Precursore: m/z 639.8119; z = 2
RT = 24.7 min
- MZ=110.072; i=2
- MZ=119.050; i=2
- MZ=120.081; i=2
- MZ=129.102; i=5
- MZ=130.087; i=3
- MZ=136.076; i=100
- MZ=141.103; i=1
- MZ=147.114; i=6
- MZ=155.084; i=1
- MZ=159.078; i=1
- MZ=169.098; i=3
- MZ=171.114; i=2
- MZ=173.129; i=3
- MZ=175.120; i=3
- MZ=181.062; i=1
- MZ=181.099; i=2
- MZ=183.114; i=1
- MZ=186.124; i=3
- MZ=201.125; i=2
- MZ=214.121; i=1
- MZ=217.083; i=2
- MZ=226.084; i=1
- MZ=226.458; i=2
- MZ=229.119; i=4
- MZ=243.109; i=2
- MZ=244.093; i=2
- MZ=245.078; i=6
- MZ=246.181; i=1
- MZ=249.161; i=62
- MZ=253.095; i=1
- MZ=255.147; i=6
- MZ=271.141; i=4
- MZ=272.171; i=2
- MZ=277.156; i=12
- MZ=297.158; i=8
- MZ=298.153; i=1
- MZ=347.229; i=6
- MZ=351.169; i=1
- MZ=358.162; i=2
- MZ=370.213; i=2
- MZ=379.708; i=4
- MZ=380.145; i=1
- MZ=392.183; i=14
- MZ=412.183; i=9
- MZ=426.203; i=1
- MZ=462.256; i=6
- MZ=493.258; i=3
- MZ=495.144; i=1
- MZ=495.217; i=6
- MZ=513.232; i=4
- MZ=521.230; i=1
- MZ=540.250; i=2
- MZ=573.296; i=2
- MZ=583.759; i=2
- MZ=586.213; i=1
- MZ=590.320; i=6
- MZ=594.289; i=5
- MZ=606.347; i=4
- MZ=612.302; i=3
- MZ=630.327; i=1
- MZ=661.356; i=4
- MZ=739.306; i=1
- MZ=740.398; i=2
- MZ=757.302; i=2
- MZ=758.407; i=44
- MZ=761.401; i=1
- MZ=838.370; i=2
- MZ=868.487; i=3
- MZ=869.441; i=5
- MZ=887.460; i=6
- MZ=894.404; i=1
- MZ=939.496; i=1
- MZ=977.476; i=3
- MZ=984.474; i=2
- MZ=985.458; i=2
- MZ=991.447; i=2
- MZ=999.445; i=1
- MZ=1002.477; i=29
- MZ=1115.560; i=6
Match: YLDEPAQDTVK - 99%
Mods: none | Elemental formula: C56H87N13O21 | Theoretical neutral mass: 1277.6139 Da | Precursor error: -3.7 ppm | Share of listed intensity explained: 81% | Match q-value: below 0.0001 | Neutral mass: 1277.609 Da
Peak annotations: 136.076 imm(Y), 249.161 a2+, 758.407 y7+, 1002.477 y9+, 392.183 b3+, 277.156 b2+, 412.183 int(PAQD), 297.158 int(PAQ), 887.460 y8+, 245.078 int(DE), 462.256 y4+, 1115.560 y10+, 590.320 y5+, 347.229 y3+, 147.114 y1+, 869.441 y8-H2O+, 129.102 y1-H2O+, 513.232 int(PAQDT), 661.356 y6+, 229.119 int(LD), 379.708 y7++, 169.098 int(PA), 130.087 y1-NH3+, 612.302 int(PAQDTV), 173.129 int(TV-CO), 217.083 int(DT), 201.125 int(TV), 985.458 y9-NH3+, 358.162 int(LDE), 740.398 y7-H2O+, 984.474 y9-H2O+, 244.093 int(QD), 573.296 y5-NH3+, 246.181 y2+, 521.230 b4+, 183.114 int(TV-H2O), 141.103 int(PA-CO), 426.203 int(EPAQ)

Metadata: The digesting enzyme was trypsin. Tandem mass spectra were obtained by HCD.